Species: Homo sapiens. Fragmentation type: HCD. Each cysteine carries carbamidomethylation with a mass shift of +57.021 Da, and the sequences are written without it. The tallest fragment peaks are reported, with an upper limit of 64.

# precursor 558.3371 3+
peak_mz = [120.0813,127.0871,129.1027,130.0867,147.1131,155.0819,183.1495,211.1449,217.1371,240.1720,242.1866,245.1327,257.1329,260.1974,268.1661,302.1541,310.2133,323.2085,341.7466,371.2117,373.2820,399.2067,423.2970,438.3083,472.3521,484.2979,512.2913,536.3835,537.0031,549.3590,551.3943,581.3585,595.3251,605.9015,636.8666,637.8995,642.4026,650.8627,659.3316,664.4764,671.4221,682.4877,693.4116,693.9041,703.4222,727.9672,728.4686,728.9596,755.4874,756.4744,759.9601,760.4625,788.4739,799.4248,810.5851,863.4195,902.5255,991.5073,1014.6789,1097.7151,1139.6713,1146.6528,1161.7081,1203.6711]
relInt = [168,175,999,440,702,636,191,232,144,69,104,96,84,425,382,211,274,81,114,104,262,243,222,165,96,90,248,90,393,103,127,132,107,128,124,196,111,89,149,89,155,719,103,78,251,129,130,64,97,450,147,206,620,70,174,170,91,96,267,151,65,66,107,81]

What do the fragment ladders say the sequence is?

Since the precursor at m/z 558.3371 has charge 3+, its neutral mass is 1671.989 Da.

y ions read from the C-terminal end; the starting point is water plus a proton (19.018):
y1 147.1131: +128.0953 = K
y2 260.1974: +113.0843 = L/I
y3 373.2820: +113.0846 = L/I
y4 472.3521: +99.0701 = V
y6 682.4877: +210.1356 = a gap, perhaps L/I + P
y7 810.5851: +128.0974 = K
y9 1014.6789: +204.0938 = a gap, perhaps F + G
y10 1161.7081: +147.0292 = M(+15.99)
Last y ion to MH+: 511.29 = an unassigned stretch

The b ions, taken from the N-terminus, build up from a proton (1.007):
b2 155.0819: +154.0746 = a gap, perhaps G + P
b3 268.1661: +113.0842 = L/I
b4 399.2067: +131.0406 = M
b5 512.2913: +113.0846 = L/I
b6 659.3316: +147.0403 = M(+15.99)
b8 863.4195: +204.0879 = a gap, perhaps F + G
b9 991.5073: +128.0878 = K

Partial sequence: <154.0746>LMLM[Oxidation]<204.0879>K<210.1356>VLLK. Mass does not tell L from I, so L stands for either.

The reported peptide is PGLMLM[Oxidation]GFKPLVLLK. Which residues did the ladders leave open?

The gap of 154.0746 is PG, calculated 154.074.
The gap of 204.0879 is GF, calculated 204.090.
The gap of 210.1356 is PL, calculated 210.137.
Whole peptide: calculated 1671.982 Da, measured 1671.989.

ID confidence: 99%
Ion assignments:
  147.1131 y1
  260.1974 y2
  373.2820 y3
  472.3521 y4
  682.4877 y6
  341.7466 y6++
  810.5851 y7
  1014.6789 y9
  1161.7081 y10
  581.3585 y10++
  637.8995 y11++
  703.4222 y12++
  759.9601 y13++
  788.4739 y14++
  155.0819 b2
  268.1661 b3
  399.2067 b4
  512.2913 b5
  659.3316 b6
  863.4195 b8
  991.5073 b9
  650.8627 b12++
  129.1027 y1-H2O
  130.0867 y1-NH3
  242.1866 y2-H2O
  1097.7151 y10-CH4SO
  549.3590 y10-CH4SO++
  605.9015 y11-CH4SO++
  671.4221 y12-CH4SO++
  727.9672 y13-CH4SO++
  756.4744 y14-CH4SO++
  595.3251 b6-CH4SO
  127.0871 a2
  240.1720 a3
  371.2117 a4
  484.2979 a5
  537.0031 precursor-CH4SO+++
  183.1495 int PL-CO
  211.1449 int PL
  217.1371 int LM-CO
  245.1327 int LM
  302.1541 int GLM
  310.2133 int PLV
  423.2970 int PLVL
  438.3083 int KPLV
  536.3835 int PLVLL
  120.0813 Imm-F
  728.4686 y13-CH4SO++ 13C
  760.4625 y13++ 13C